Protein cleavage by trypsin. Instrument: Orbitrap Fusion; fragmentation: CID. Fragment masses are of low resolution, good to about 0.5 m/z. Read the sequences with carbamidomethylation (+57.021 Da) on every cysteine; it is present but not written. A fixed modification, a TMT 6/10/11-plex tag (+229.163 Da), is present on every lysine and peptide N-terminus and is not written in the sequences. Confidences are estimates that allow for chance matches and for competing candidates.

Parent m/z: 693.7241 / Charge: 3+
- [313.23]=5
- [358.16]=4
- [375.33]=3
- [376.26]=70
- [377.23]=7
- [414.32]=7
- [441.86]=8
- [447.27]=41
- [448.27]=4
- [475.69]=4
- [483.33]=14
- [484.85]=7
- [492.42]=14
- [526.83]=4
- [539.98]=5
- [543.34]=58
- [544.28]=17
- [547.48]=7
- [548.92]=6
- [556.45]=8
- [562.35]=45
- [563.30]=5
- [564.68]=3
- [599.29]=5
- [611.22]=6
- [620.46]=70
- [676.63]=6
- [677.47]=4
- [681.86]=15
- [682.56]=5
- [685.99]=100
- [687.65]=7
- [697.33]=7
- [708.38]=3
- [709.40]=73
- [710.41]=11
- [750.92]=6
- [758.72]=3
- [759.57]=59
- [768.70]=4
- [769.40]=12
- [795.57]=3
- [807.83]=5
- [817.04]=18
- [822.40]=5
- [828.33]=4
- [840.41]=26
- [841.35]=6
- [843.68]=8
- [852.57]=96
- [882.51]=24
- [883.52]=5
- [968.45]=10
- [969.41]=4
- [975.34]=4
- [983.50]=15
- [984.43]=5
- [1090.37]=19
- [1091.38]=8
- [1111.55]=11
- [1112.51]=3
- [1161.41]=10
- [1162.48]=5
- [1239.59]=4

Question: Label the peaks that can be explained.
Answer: [(376.26, "y1"), (377.23, "y1 isotope"), (441.86, "b6(2+)"), (447.27, "y2"), (448.27, "y2 isotope"), (483.33, "b7-H2O(2+)"), (484.85, "y6(2+)"), (492.42, "b7(2+)"), (543.34, "b3"), (548.92, "y7(2+)"), (556.45, "b8(2+)"), (562.35, "y3"), (563.30, "y3 isotope"), (599.29, "y8(2+)"), (620.46, "b9(2+)"), (685.99, "b10(2+)"), (709.40, "y4"), (710.41, "y4 isotope"), (759.57, "b11(2+)"), (769.40, "b5"), (817.04, "b12(2+)"), (822.40, "y5-H2O"), (840.41, "y5"), (841.35, "y5 isotope"), (843.68, "b13-H2O(2+)"), (852.57, "b13(2+)"), (882.51, "b6"), (883.52, "b6 isotope"), (968.45, "y6"), (969.41, "y6 isotope"), (983.50, "b7"), (984.43, "b7 isotope"), (1111.55, "b8"), (1112.51, "b8 isotope"), (1239.59, "b9")]

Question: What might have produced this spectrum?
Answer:
#1 LTVPELTQQMFDAK | 99%